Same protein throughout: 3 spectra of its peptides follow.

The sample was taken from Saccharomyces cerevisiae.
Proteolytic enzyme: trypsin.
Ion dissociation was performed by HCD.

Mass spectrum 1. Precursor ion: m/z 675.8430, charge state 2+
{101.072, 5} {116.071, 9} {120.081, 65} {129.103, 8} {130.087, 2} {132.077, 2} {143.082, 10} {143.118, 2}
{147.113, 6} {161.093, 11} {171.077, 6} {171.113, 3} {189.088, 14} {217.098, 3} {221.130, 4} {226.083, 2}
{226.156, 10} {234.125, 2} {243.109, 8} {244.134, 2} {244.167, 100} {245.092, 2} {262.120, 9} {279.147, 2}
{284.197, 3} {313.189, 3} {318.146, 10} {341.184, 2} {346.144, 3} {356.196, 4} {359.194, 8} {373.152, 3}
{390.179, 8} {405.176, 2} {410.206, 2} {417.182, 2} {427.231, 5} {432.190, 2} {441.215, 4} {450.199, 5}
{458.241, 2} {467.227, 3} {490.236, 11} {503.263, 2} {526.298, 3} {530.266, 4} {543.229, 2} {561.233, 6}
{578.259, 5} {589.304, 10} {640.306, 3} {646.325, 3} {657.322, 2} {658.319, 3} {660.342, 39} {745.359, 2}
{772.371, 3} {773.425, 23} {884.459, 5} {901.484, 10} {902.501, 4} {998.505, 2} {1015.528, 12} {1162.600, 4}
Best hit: STFNQIAVMDPK
How sure: high
Ions assigned: immonium Q (101.07) | immonium F (120.08) | y1-H2O (129.10) | y1-NH3 (130.09) | internal AV-CO (143.12) | y1 (147.11) | a2 (161.09) | b2-H2O (171.08) | internal AV (171.11) | b2 (189.09) | y2-H2O (226.16) | internal FN-CO (234.13) | internal NQ (243.11) | y2 (244.17) | internal FN (262.12) | internal IAV (284.20) | internal QIA (313.19) | b3-H2O (318.15) | y3-H2O (341.18) | internal VMD (346.14) | internal NQI (356.20) | y3 (359.19) | internal FNQ (390.18) | internal AVMD (417.18) | internal NQIA (427.23) | b4-H2O (432.19) | b4 (450.20) | y4 (490.24) | internal FNQI (503.26) | b5-NH3 (561.23) | b5 (578.26) | y5 (589.30) | y6 (660.34) | b7-NH3 (745.36) | y7 (773.43) | y8-NH3 (884.46) | y8 (901.48) | y9-NH3 (998.51) | y9 (1015.53) | y10 (1162.60)

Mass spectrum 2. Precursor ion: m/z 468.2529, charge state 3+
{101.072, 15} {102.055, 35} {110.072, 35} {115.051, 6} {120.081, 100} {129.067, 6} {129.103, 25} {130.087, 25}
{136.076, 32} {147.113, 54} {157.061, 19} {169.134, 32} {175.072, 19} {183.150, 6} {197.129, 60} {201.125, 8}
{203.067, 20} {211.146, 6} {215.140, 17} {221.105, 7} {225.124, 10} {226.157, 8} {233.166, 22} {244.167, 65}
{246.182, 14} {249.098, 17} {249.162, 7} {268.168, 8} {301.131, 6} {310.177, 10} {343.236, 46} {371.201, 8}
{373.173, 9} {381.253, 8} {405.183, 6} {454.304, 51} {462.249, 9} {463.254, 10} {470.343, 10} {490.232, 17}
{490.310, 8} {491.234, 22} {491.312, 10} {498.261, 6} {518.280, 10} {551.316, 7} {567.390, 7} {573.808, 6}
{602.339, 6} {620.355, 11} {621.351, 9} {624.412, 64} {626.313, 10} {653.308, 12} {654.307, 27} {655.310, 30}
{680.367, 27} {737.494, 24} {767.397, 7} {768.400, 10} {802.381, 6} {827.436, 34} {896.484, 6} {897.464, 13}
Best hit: ELQHYIEFPVK
How sure: high
Ions assigned: immonium Q (101.07) | a1 (102.06) | immonium H (110.07) | immonium F (120.08) | y1-H2O (129.10) | y1-NH3 (130.09) | immonium Y (136.08) | y1 (147.11) | a2 (215.14) | b2-H2O (225.12) | y2 (246.18) | y5++ (310.18) | y3 (343.24) | p-H2O+++ (462.25) | y4 (490.31) | b5-H2O (653.31)

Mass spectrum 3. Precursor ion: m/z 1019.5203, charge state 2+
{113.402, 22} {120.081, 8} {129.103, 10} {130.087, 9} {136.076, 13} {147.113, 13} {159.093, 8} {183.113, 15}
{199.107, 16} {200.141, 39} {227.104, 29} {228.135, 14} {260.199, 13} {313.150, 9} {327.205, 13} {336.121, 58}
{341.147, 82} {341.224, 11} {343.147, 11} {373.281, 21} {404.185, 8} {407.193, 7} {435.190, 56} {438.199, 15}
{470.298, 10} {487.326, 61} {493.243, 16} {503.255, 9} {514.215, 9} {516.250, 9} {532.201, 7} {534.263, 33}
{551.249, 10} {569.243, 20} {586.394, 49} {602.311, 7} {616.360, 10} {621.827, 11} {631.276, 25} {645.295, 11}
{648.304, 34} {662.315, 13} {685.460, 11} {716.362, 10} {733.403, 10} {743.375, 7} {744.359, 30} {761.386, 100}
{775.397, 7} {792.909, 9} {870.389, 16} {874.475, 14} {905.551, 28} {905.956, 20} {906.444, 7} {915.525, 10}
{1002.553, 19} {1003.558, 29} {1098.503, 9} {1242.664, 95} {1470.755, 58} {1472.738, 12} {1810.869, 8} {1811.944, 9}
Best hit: QVPENPMPTEADIQDILK
How sure: high
Ions assigned: y1-H2O (129.10) | y1-NH3 (130.09) | y1 (147.11) | a2 (200.14) | b2 (228.14) | y2 (260.20) | internal PEN (341.15) | internal NPM (343.15) | y3 (373.28) | internal PENP (438.20) | y4-H2O (470.30) | internal PTEAD (514.22) | b5-NH3 (551.25) | internal PENPM (569.24) | y5 (616.36) | y11++ (621.83) | b6-NH3 (648.30) | y14++ (792.91) | y16++ (905.96) | y8 (915.53) | y11 (1242.66) | y13 (1470.76) | y16 (1810.87)

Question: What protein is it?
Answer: Glycerol-3-phosphate dehydrogenase, mitochondrial (GUT2, P32191).

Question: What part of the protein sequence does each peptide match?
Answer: STFNQIAVMDPK (314-325), QVPENPMPTEADIQDILK (379-396), ELQHYIEFPVK (397-407).

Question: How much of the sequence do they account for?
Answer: 41 of 649 residues, which is 6%.